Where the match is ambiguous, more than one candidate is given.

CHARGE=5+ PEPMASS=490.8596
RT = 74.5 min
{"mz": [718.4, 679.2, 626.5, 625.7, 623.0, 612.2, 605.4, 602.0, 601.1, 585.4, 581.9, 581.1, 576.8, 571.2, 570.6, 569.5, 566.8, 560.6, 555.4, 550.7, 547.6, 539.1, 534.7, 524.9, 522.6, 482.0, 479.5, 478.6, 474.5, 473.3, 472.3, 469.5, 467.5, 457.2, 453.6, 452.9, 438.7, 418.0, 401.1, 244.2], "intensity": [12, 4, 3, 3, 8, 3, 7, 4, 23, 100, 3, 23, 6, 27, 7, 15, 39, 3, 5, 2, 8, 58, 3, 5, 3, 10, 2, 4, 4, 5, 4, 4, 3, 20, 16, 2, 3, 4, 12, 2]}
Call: IGQGTKPGM[+15.9949]GGHLPGEKVTEEIAK (probable)
Formula: C105H176N30O35S
Theoretical neutral mass: 2449.2635 Da
Share of listed intensity explained: 42%
Bonds covered: 5 of 23
Taxon: Clostridioides difficile
Neutral mass: 2449.262 Da
Stretches of unproven order: I1-Q3, G4-T5, P7-H12, P14-K24
Peak labels:
457.2  b5
569.5  b12(2+)
571.2  y5-H2O or y16(3+)
585.4  b6
601.1  y11(2+)
718.4  y21(3+)

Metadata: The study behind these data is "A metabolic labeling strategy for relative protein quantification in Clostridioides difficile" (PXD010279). The biological material was derived from Clostridioides difficile 630. Recorded for this sample: strain: 630Δerm; material: cells; extract: cytosolic protein fraction; medium: brain heart infusion (BHI) complex medium; time: late exponential phase; internal standard: 15N-labelled cells grown on 15N-CDCM. Protease: trypsin. Spectra were acquired by CID fragmentation; the instrument was LTQ Orbitrap Velos. Expect fragment mass errors of up to 0.5 m/z.